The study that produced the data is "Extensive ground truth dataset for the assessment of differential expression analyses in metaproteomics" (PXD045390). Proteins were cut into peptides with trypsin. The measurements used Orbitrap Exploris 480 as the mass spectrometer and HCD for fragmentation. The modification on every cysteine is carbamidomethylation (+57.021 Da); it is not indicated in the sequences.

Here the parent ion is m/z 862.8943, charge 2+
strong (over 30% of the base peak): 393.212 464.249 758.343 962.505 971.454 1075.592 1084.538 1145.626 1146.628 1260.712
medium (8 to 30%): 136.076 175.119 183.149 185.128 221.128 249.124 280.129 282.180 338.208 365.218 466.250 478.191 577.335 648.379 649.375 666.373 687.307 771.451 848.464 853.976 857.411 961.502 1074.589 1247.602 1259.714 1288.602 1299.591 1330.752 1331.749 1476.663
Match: TFNDYINVAGEYYR (99%)
Bond coverage: 8 of 13
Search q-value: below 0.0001
Precursor neutral mass: 1723.774 Da
Explained peaks: imm(Y) = 136.076, y1 = 175.119, a2 = 221.128, b2 = 249.124, b4 = 478.191, y5 = 687.307, y6 = 758.343, y7 = 857.411, y8 = 971.454, y9 = 1084.538, y10 = 1247.602, y12 = 1476.663